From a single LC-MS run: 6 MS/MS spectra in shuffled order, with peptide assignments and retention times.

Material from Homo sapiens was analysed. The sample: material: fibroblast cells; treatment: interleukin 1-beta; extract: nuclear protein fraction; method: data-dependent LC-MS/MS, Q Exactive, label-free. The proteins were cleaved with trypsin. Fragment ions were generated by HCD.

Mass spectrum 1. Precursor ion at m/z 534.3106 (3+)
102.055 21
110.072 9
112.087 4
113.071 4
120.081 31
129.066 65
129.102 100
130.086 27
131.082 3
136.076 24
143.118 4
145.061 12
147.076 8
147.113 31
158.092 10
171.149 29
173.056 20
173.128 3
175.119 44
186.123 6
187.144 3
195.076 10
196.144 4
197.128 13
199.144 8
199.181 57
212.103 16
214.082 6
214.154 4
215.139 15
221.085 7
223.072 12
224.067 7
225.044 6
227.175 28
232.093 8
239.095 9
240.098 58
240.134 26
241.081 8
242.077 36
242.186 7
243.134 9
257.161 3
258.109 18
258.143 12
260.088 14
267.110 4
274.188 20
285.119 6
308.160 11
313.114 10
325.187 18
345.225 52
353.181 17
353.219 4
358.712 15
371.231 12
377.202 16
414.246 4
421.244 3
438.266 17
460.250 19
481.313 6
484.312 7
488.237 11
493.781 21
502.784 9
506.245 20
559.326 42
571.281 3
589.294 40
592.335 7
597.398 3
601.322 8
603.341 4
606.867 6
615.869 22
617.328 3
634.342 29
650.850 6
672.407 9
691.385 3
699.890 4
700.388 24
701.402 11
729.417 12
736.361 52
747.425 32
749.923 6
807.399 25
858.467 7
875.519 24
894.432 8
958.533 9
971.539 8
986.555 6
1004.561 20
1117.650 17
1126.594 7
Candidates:
* EQIILEKLKETEK | 0.99
Explained peaks: y1 at 147.113 | y3 at 377.202 | y4 at 506.245 | y5 at 634.342 | y6 at 747.425 | y7 at 875.519 | y7^2 at 438.266 | y8 at 1004.561 | y8^2 at 502.784 | y9 at 1117.650 | y9^2 at 559.326 | y10^2 at 615.869 | y11^2 at 672.407 | b2 at 258.109 | y1-H2O at 129.102 | y1-NH3 at 130.086 | y2-H2O at 258.143 | y4-H2O at 488.237 | y6-H2O at 729.417 | y8-H2O at 986.555 | y8-H2O^2 at 493.781 | y10-H2O^2 at 606.867 | b2-H2O at 240.098 | b2-NH3 at 241.081 | b3-H2O at 353.181 | a1 at 102.055 | internal LEK-H2O at 353.219 | internal LEK at 371.231 | internal ILEK at 484.312
Eluted at 58.0 min

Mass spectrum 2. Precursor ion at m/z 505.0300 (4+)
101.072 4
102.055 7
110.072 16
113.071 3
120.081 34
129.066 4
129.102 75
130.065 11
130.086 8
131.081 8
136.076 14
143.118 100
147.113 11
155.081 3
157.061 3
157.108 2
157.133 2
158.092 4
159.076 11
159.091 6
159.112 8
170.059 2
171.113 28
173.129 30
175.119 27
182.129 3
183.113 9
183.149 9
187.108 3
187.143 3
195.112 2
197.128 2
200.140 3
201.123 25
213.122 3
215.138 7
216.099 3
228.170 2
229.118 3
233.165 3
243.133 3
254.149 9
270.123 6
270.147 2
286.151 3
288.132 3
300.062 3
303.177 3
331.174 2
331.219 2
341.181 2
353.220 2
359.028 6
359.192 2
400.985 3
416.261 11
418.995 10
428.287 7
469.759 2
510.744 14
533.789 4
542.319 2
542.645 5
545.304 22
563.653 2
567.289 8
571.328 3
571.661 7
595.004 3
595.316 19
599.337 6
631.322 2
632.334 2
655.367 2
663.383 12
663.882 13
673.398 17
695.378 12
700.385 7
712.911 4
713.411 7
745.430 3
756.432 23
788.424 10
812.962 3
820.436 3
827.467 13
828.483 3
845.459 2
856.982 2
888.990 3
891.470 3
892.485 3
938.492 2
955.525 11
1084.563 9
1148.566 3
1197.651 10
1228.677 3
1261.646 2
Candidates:
* AVASLSVKLEQAM(ox)KEIQR | 0.90
Explained peaks: y1 at 175.119 | y2 at 303.177 | y3 at 416.261 | y4 at 545.304 | y5 at 673.398 | y6 at 820.436 | y7 at 891.470 | y9 at 1148.566 | y10 at 1261.646 | y11^2 at 695.378 | y13^2 at 788.424 | y14^3 at 563.653 | b2 at 171.113 | y1-H2O at 157.108 | y1-NH3 at 158.092 | y2-NH3 at 286.151 | y6-CH4SO at 756.432 | y7-CH4SO at 827.467 | y8-CH4SO at 955.525 | y10-CH4SO at 1197.651 | y11-CH4SO^2 at 663.383 | a2 at 143.118 | internal ASLS at 359.192 | internal LSVK at 428.287 | imm(Q) at 101.072 | imm(E) at 102.055 | y11-CH4SO^2 M+1 at 663.882
Eluted at 86.0 min

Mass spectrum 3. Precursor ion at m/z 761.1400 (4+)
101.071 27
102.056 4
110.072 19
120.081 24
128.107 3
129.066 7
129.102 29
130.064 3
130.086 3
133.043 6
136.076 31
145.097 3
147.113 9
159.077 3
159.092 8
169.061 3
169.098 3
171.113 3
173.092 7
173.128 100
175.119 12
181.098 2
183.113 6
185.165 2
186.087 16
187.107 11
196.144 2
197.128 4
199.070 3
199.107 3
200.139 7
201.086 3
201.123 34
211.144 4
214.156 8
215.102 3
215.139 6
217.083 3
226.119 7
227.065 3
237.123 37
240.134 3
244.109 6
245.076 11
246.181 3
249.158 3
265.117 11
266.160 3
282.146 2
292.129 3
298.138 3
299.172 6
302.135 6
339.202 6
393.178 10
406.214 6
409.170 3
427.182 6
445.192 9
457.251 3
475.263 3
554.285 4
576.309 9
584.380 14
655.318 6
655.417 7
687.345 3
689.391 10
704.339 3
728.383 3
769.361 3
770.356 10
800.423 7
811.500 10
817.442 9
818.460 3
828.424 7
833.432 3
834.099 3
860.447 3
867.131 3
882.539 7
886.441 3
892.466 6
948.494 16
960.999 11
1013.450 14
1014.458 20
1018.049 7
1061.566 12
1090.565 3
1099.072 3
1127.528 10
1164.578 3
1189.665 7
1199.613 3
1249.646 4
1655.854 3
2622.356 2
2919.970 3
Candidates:
* SLEDVTAEYIHKAEHEKLMQLTNVSR | 0.99
Explained peaks: y1 at 175.119 | y4 at 475.263 | y5 at 576.309 | y6 at 689.391 | y7 at 817.442 | y8 at 948.494 | y9 at 1061.566 | y10 at 1189.665 | y12^2 at 728.383 | y14 at 1655.854 | y14^2 at 828.424 | y15^2 at 892.466 | y16^2 at 960.999 | y18^2 at 1099.072 | y21^2 at 1249.646 | y21^3 at 833.432 | b2 at 201.123 | b4 at 445.192 | y4-H2O at 457.251 | y7-NH3 at 800.423 | y18-NH3^2 at 1090.565 | b2-H2O at 183.113 | b4-H2O at 427.182 | a2 at 173.128 | internal TA-CO at 145.097 | internal VS-H2O at 169.098 | internal TA at 173.092 | internal VS at 187.107 | internal LT-H2O at 197.128 | internal KA at 200.139 | internal AE at 201.086 | internal DV at 215.102 | internal LT at 215.139 | internal ED-CO at 217.083 | internal ED-H2O at 227.065 | internal ED at 245.076 | internal HK at 266.160 | internal TAE at 302.135 | imm(Q) at 101.071 | imm(E) at 102.056 | imm(H) at 110.072 | imm(Y) at 136.076
Eluted at 165.6 min

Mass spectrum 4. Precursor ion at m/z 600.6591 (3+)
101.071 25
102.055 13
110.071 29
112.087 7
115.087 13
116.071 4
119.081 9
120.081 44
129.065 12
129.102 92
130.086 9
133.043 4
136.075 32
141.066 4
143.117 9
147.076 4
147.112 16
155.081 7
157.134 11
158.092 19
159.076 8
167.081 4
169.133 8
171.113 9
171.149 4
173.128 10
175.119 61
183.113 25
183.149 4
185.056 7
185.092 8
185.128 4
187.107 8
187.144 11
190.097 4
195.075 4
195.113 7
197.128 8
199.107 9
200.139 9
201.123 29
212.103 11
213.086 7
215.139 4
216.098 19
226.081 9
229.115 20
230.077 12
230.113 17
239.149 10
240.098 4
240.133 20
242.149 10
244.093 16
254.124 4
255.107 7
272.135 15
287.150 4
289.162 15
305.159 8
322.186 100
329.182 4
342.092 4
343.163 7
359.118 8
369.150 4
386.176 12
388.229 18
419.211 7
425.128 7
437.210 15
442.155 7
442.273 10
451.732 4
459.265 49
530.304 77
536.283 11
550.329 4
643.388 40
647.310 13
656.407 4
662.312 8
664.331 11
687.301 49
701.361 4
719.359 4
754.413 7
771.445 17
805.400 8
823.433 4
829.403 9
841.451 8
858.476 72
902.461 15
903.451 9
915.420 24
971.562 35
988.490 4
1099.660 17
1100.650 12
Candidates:
* IDNETQKISQLAAVNR | 0.99
Explained peaks: y1 at 175.119 | y2 at 289.162 | y3 at 388.229 | y4 at 459.265 | y5 at 530.304 | y6 at 643.388 | y7 at 771.445 | y8 at 858.476 | y9 at 971.562 | y10 at 1099.660 | y10^2 at 550.329 | b2 at 229.115 | b3 at 343.163 | b7 at 829.403 | y1-NH3 at 158.092 | y2-NH3 at 272.135 | y7-NH3 at 754.413 | y8-NH3 at 841.451 | a2 at 201.123 | internal AAV at 242.149 | internal ISQ at 329.182 | internal DNE at 359.118 | imm(Q) at 101.071 | imm(E) at 102.055 | imm(R-NH3) at 112.087
Eluted at 71.6 min

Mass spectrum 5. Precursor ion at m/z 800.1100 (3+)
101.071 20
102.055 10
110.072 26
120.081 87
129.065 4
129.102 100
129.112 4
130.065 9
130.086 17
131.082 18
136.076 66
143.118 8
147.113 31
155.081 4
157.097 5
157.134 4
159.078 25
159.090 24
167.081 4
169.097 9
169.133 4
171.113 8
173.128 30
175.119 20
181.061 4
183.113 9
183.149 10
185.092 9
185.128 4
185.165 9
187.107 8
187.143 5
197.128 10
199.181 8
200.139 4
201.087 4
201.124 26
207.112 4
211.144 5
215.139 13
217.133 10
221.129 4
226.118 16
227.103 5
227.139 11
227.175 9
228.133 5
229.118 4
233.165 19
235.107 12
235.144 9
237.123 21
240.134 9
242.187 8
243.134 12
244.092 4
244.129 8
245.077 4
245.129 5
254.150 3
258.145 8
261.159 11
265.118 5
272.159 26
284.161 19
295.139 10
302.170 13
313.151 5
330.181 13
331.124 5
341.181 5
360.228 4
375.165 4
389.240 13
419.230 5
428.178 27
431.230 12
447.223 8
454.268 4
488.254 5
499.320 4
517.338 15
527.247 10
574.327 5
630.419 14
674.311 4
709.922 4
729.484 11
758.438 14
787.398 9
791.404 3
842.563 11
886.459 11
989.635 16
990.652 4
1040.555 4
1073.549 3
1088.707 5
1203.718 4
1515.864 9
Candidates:
* SAIFSITYPSQDVFLVIKLEK | 0.90
Explained peaks: y1 at 147.113 | y3 at 389.240 | y4 at 517.338 | y5 at 630.419 | y6 at 729.484 | y7 at 842.563 | y8 at 989.635 | y9 at 1088.707 | y10 at 1203.718 | y12^2 at 709.922 | y13 at 1515.864 | y13^2 at 758.438 | b2 at 159.078 | b3 at 272.159 | b4 at 419.230 | y1-H2O at 129.102 | y1-NH3 at 130.086 | y2-H2O at 258.145 | y4-H2O at 499.320 | b3-H2O at 254.150 | b5-H2O at 488.254 | a2 at 131.082 | internal SIT-H2O at 284.161 | internal PSQ-H2O at 295.139 | internal SIT at 302.170 | internal PSQ at 313.151 | internal SQD at 331.124 | internal VFL at 360.228 | internal PSQD at 428.178 | internal PSQDV at 527.247 | internal PSQDVF at 674.311 | imm(Q) at 101.071 | imm(E) at 102.055 | imm(F) at 120.081 | imm(Y) at 136.076
Eluted at 224.9 min

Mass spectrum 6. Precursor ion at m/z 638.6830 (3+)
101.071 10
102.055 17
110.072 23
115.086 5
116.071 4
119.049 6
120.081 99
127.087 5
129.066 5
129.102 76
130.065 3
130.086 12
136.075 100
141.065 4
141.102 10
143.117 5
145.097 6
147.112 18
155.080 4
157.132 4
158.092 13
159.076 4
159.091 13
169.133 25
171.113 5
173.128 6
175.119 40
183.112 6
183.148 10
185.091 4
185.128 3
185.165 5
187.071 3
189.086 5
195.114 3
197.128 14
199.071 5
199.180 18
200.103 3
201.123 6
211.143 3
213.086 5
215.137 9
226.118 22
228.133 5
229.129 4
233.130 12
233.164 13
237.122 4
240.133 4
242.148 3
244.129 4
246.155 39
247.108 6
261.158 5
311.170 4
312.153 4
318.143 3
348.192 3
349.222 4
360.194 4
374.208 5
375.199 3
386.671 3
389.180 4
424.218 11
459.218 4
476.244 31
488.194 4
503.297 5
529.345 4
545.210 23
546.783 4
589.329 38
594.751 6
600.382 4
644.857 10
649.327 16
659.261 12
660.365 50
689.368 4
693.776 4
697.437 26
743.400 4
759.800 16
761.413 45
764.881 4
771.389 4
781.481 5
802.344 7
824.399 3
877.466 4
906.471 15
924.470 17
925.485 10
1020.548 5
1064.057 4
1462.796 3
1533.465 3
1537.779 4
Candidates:
* INKFLSSSLYTALTEAR | 0.99
Explained peaks: y1 at 175.119 | y2 at 246.155 | y3 at 375.199 | y4 at 476.244 | y5 at 589.329 | y6 at 660.365 | y7 at 761.413 | y8 at 924.470 | b2 at 228.133 | b4 at 503.297 | y1-NH3 at 158.092 | y2-NH3 at 229.129 | y4-NH3 at 459.218 | y7-H2O at 743.400 | y8-H2O at 906.471 | y14-NH3^2 at 771.389 | internal AL-CO at 157.132 | internal LS-CO at 173.128 | internal LS-H2O at 183.112 | internal AL at 185.128 | internal LT-H2O at 197.128 | internal LS at 201.123 | internal LT at 215.137 | internal FL-CO at 233.164 | internal FL at 261.158 | internal FLS at 348.192 | imm(E) at 102.055 | imm(F) at 120.081 | imm(Y) at 136.075
Eluted at 162.1 min